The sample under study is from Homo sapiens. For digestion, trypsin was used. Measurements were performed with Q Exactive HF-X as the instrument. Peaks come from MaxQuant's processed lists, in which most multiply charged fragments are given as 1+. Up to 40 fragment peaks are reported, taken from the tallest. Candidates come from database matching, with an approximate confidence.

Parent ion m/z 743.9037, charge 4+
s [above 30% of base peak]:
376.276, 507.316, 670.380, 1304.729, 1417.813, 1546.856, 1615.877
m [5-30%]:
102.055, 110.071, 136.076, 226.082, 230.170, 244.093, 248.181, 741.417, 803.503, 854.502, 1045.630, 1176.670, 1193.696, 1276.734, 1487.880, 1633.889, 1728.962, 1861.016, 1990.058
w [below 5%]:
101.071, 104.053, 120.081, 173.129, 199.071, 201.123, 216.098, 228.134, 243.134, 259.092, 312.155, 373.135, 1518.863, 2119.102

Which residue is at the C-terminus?
K, lysine.

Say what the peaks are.
101.071 imm Q, 102.055 imm E, 104.053 imm M, 136.076 imm Y, 173.129 SL-CO internal, 201.123 SL internal, 216.098 NE-CO internal, 226.082 NE-H2O internal, 228.134 LN internal, 230.170 tag ion, 243.134 LE internal, 244.093 NE internal, 259.092 EE internal, 373.135 NEE internal, 376.276 y_1+, 507.316 y_2+, 670.380 y_3+, 741.417 y_4+, 803.503 b_3+, 854.502 y_5+, 1045.630 b_5+, 1176.670 b_6+, 1276.734 a_7+, 1304.729 b_7+, 1417.813 b_8+, 1518.863 a_9+, 1546.856 b_9+, 1615.877 b_10-H2O+, 1633.889 b_10+, 1728.962 b_11-H2O+, 1861.016 b_12+, 1990.058 b_13+, 2119.102 b_14+

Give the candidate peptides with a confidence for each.
(tmt)-K(tmt)TDLEMQIESLNEELAYMK(tmt) [99%]

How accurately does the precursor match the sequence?
The calculated m/z is 743.9036, so the error is +0.1 ppm.

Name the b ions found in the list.
b3, b5, b6, b7, b8, b9, b10, b12, b13 and b14.

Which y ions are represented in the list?
y1, y2, y3, y4 and y5.

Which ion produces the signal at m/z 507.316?
Identity of m/z 507.316: y_2+ - the last 2 residues (MK), charge 1+.